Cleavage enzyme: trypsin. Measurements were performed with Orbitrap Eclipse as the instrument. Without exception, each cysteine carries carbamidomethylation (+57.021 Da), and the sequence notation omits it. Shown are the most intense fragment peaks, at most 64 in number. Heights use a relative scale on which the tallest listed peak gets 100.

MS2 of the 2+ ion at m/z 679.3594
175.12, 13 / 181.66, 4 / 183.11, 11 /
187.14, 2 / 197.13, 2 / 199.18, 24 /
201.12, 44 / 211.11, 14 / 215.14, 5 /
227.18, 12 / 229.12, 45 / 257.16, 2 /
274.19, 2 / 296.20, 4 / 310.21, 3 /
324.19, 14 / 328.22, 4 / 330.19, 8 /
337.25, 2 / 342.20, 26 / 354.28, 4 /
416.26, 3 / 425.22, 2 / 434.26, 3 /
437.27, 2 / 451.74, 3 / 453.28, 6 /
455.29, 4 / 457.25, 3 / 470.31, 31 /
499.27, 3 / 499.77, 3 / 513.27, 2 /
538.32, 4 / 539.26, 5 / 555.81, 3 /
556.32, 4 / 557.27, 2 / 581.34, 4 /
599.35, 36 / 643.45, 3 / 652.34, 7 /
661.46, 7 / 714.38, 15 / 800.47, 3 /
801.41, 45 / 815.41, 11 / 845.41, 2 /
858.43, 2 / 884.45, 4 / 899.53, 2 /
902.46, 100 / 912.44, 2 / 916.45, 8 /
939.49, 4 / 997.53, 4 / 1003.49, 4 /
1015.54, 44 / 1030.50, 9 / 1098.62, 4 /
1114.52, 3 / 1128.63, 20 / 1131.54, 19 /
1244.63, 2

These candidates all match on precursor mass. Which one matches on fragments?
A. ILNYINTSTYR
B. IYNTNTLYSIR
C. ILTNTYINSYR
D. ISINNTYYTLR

(C)
b and y ions matched: 4 for A, 2 for B, 11 for C and 3 for D.

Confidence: near certain
Annotated peaks:
y1: 175.12
a2: 199.18
b2: 227.18
b3-H2O: 310.21
b3: 328.22
y3: 425.22
y4: 539.26
y9-H2O++: 557.27
y5: 652.34
y6: 815.41
y7: 916.45
y8: 1030.50
y9-NH3: 1114.52
y9: 1131.54
y10: 1244.63
Probable second peptide in the scan: EVLLTSDEPVVR [z=2] - b2 229.12, y2 274.19, b3 342.20, b4 455.29, y4 470.31, y5 599.35, y6 714.38, y7 801.41, y8 902.46, y9 1015.54, y10 1128.63